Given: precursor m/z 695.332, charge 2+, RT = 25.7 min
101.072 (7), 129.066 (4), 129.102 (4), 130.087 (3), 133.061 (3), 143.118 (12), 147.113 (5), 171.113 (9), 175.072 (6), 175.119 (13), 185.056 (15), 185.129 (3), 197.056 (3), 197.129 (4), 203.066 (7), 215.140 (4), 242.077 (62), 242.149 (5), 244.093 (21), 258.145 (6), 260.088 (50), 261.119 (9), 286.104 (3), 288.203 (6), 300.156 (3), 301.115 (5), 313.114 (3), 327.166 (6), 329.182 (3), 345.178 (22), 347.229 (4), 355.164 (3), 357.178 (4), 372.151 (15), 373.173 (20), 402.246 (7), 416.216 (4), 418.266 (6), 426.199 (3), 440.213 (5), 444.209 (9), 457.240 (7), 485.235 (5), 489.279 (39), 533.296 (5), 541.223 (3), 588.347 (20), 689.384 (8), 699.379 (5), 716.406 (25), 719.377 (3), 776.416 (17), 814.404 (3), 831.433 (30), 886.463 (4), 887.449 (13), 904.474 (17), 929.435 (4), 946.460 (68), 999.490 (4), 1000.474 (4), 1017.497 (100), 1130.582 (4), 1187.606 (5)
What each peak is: 1017.497 is y9+; 946.460 is y8+; 242.077 is b3-H2O+; 260.088 is b3+; 489.279 is y4+; 831.433 is y7+; 716.406 is y6+; 345.178 is a4+; 373.173 is b4+; 588.347 is y5+; 185.056 is b2-H2O+; 175.119 is y1+; 143.118 is internal-GL-CO; 171.113 is internal-GL; 444.209 is b5+; 402.246 is y3+; 101.072 is immonium Q; 203.066 is b2+; 288.203 is y2+; 175.072 is a2+; 258.145 is internal-SGL; 242.149 is internal-GLA; 1187.606 is y11+; 699.379 is y6-NH3+; 357.178 is internal-GLAD; 416.216 is y7++; 1130.582 is y10+; 999.490 is y9-H2O+; 1000.474 is y9-NH3+; 929.435 is y8-NH3+; 355.164 is b4-H2O+; 426.199 is b5-H2O+; 300.156 is internal-LAD; 329.182 is internal-SGLA; 541.223 is b6-H2O+; 185.129 is internal-LA; 814.404 is y7-NH3+
ID: DSGLADDQVSNIR
ID confidence: 0.99
Chemical formula: C55H92N18O24; Calculated mass: 1388.6532 Da; Explained intensity: 76%; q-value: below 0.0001; Protein match: 3-oxoacyl-[acyl-carrier-protein] synthase 1 (fabB, A0A6L9JP37); Taxon: Photorhabdus laumondii; Neutral mass: 1388.649 Da
Probable second peptide in the scan: AGDQIQSGVDASIK (2+, m/z 694.85): 129.066 is b2+; 147.113 is y1+; 244.093 is b3+; 347.229 is y3+; 372.151 is b4+; 418.266 is y4+; 485.235 is b5+; 533.296 is y5+; 689.384 is y7+; 776.416 is y8+; 904.474 is y9+

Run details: The sample under study is from Photorhabdus laumondii. Protease: trypsin. The mass spectrometer used for acquisition was Q Exactive.